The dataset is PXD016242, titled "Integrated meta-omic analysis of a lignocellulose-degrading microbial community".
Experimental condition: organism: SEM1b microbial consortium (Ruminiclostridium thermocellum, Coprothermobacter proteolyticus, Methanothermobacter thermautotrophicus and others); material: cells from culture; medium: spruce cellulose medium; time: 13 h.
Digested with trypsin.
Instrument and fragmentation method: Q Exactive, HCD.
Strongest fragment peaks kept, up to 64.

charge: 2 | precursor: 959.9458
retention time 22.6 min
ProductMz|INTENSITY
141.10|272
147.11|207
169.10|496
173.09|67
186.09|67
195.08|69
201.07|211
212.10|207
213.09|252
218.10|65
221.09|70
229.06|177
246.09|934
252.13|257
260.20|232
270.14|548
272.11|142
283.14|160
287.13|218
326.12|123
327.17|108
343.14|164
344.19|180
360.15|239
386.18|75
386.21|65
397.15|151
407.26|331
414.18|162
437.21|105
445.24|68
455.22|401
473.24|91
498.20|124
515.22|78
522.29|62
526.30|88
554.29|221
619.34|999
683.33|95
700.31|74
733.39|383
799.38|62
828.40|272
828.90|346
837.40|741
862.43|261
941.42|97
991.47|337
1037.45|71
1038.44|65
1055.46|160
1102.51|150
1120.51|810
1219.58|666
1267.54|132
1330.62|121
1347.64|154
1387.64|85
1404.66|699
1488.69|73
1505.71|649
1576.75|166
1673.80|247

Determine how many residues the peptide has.
Number of residues: 17.

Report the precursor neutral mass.
A neutral mass of 1917.877 Da follows from (m/z − 1.00728) × 2.

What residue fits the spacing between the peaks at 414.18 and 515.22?
The gap is 101.04, which matches threonine (T), residue mass 101.05.

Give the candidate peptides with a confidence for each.
MNPATGQVEEENPDFLK - very high

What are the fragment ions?
y1 +K = 147.11 | y2 +L = 260.20 | y3 +F = 407.26 | y4 +D = 522.29 | y5 +P = 619.34 | y6 +N = 733.39 | y7 +E = 862.43 | y8 +E = 991.47 | y9 +E = 1120.51 | y10 +V = 1219.58 | y11 +Q = 1347.64 | y12 +G = 1404.66 | y13 +T = 1505.71 | y14 +A = 1576.75 | y15 +P = 1673.80 | y15 2+ = 837.40 | b2 +MN = 246.09 | b3 +P = 343.14 | b4 +A = 414.18 | b5 +T = 515.22 | b7 +GQ = 700.31 | b8 +V = 799.38 | y9-H2O = 1102.51 | y11-NH3 = 1330.62 | y12-NH3 = 1387.64 | y13-NH3 = 1488.69 | y15-H2O 2+ = 828.40 | y15-NH3 2+ = 828.90 | b2-NH3 = 229.06 | b3-NH3 = 326.12 | b4-NH3 = 397.15 | b5-NH3 = 498.20 | a2 = 218.10 | int. PA-CO = 141.10 | int. PA = 169.10 | int. AT = 173.09 | int. GQ = 186.09 | int. NP = 212.10 | int. PD = 213.09 | int. PAT-H2O = 252.13 | int. PAT = 270.14 | int. NPA = 283.14 | int. TGQ = 287.13 | int. PATG = 327.17 | int. PDF = 360.15 | int. PATGQ = 455.22 | int. PDFL = 473.24 | int. PATGQV = 554.29

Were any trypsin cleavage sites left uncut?
None.

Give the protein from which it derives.
Elongation factor 1-alpha (tuf, O27132, Methanothermobacter thermautotrophicus), residues 347 to 363.